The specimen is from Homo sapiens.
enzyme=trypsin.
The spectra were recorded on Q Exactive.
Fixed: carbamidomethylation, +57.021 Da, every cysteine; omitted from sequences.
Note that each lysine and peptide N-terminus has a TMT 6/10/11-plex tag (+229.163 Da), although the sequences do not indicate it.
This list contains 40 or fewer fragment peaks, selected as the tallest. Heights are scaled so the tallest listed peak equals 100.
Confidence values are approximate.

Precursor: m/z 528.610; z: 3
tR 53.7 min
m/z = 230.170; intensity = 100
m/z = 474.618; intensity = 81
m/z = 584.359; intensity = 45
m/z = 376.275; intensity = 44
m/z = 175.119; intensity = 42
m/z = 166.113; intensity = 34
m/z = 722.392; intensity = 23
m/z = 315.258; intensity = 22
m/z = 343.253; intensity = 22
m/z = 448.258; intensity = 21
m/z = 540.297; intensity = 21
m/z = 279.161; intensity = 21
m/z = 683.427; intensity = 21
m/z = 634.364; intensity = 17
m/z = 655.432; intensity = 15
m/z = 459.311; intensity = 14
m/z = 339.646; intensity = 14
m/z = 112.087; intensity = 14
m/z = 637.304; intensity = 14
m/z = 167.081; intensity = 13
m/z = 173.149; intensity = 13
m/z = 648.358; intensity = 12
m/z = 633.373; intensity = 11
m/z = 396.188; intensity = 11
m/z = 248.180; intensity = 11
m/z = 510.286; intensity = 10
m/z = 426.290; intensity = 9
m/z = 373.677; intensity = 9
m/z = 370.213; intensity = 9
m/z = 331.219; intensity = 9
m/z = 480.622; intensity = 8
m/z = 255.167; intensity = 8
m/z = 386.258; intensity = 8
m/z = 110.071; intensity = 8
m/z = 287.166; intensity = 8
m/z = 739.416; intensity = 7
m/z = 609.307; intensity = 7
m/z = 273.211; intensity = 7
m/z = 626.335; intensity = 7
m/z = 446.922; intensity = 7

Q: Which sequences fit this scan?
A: LM[+15.9949]TGVIS[+79.9663]PERR, confident, 99%

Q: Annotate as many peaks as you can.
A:
112.087  immonium R-NH3
166.113  y2^2
175.119  y1
230.170  whole tag
279.161  y4^2
315.258  a1
331.219  y2
343.253  b1
370.213  y6-H3PO4^2
426.290  b2-CH4SO
448.258  y8-H3PO4^2
584.359  b4-CH4SO
626.335  y5-H3PO4
648.358  b4
683.427  b5-CH4SO
739.416  y6-H3PO4

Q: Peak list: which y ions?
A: y1, y2 and y4.

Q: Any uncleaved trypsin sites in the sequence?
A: 1, C-terminal to R10.

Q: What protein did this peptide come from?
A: Maternal embryonic leucine zipper kinase (MELK, Q14680), residues 492 to 502.

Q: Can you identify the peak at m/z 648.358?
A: At m/z 648.358: b4, corresponding to the first 4 residues (LMTG), charge 1+.